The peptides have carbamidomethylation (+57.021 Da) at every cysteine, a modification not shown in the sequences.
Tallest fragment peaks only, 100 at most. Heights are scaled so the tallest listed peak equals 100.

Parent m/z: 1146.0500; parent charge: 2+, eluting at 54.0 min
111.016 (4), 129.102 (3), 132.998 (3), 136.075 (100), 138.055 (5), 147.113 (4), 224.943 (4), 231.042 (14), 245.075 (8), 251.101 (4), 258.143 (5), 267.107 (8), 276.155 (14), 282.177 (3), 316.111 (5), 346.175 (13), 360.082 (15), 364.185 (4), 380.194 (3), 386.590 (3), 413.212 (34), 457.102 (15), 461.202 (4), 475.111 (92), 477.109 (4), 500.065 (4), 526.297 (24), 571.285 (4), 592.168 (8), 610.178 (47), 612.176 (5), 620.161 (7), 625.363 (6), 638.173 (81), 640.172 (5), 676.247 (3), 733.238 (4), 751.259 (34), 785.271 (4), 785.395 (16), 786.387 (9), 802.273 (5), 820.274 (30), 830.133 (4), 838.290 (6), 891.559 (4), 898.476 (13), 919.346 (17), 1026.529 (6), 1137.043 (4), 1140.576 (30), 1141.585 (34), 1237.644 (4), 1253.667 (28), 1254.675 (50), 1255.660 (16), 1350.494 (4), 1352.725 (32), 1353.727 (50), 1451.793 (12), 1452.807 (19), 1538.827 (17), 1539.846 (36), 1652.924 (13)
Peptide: CAEDYLSVVLNQLCVLHEK at M+1, probability 90%
PTMs: only the fixed ones
Explained intensity: 50%
Protein match: Albumin (ALB, P02768)
Protein's organism: Homo sapiens
Order not shown by the fragments: C1-L6
Annotated peaks:
y(1)	147.113
y(2)	276.155
y(3)	413.212
y(4)	526.297
y(5)	625.363
y(6)	785.395
y(7)	898.476
y(8)	1026.529
y(9)	1140.576
y(10)	1253.667
y(11)	1352.725
y(12)	1451.793
y(13)	1538.827
y(1)-H2O	129.102
y(2)-H2O	258.143
prec-NH3^2	1137.043
internal AED	316.111
internal YLS-H2O	346.175
internal YLS	364.185
internal LHE	380.194
immonium Y	136.075
y(9) 13C	1141.585
y(10) 13C	1254.675
y(11) 13C	1353.727
y(12) 13C	1452.807

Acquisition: The material is from Homo sapiens. The technique used to fragment the peptides was HCD.